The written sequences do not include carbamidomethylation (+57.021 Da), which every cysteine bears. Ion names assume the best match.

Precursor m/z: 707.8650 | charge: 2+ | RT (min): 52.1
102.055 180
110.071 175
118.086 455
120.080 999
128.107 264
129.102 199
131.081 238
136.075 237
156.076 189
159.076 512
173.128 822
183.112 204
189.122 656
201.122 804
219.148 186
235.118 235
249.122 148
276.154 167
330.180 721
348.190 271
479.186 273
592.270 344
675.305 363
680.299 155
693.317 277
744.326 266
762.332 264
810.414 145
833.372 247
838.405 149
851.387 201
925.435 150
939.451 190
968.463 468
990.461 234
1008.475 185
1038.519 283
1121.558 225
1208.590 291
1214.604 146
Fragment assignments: 118.086 is y1 +V | 189.122 is y2 +A | 276.154 is y3 +S | 968.463 is y9 | 1214.604 is y11 +FV | 201.122 is b2 +VT | 348.190 is b3 +F | 810.414 is b7 | 925.435 is b8 +D | 1038.519 is b9 +L | 183.112 is b2-H2O | 330.180 is b3-H2O | 1121.558 is b10-H2O | 1208.590 is b11-H2O | 173.128 is a2 | 131.081 is SA-CO internal | 159.076 is SA internal | 235.118 is PH internal | 249.122 is TF internal | 479.186 is PHED internal | 592.270 is PHEDL internal | 693.317 is PHEDLT internal | 102.055 is Imm-E | 110.071 is Imm-H | 120.080 is Imm-F
Match: VTFVPHEDLTSAV
Est. probability: 0.99
Modified residues: none
Elemental formula: C64H99N15O21
Calculated monoisotopic mass: 1413.7140 Da
Cleavages seen: 9 of 12
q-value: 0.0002
Peptide ends: one end was not made by the enzyme
Stretches of unproven order: V1-T2, P5-E7

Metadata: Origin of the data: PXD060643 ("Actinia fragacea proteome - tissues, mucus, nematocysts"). Sample source (organism): Actinia fragacea. Recorded for this sample: extract: SDT buffer protein extract, trypsin digest. The proteins underwent trypsin digestion. Instrument used: Q Exactive HF.